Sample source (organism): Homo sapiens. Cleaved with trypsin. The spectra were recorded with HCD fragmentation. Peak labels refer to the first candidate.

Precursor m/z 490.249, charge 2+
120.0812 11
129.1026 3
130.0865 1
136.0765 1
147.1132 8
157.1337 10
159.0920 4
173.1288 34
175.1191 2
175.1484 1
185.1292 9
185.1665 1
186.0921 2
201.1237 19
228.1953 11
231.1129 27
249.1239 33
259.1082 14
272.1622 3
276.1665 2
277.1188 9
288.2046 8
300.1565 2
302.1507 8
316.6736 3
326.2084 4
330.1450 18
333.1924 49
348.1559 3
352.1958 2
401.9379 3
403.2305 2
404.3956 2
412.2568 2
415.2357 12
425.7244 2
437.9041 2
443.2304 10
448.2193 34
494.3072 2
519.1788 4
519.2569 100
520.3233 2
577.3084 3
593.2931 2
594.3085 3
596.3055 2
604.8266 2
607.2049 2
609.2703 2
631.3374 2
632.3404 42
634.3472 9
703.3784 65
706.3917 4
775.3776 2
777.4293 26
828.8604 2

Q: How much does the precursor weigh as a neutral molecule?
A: With 1.00728 as the proton mass, (m/z − 1.00728) × 2 = 978.483 Da.

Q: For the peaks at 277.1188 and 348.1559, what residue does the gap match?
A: The spacing comes out at 71.0371. That corresponds to alanine (A), residue mass 71.0371.

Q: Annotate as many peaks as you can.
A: y1 +K (147.1132), y2 +W (333.1924), y3 +D (448.2193), y4 +A (519.2569), y5 +L (632.3404), y5(2+) (316.6736), y6 +A (703.3784), y6(2+) (352.1958), y7(2+) +F (425.7244), b2 +EF (277.1188), b3 +A (348.1559), y1-H2O (129.1026), y1-NH3 (130.0865), b2-H2O (259.1082), b3-H2O (330.1450), b4-H2O (443.2304), a2 (249.1239), internal AL-CO (157.1337), internal AL (185.1292), internal LAD (300.1565), imm F (120.0812), imm W (159.0920)

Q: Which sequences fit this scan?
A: EFALADWK
Confidence: very high

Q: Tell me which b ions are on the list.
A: b2 and b3.

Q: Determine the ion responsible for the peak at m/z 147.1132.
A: You are looking at y1 at m/z 147.1132, which corresponds to the last residue (K), charge 1+.

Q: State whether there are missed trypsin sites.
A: Zero missed sites.

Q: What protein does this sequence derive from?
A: PAN2-PAN3 deadenylation complex catalytic subunit PAN2 (PAN2, Q504Q3), residues 780 to 787.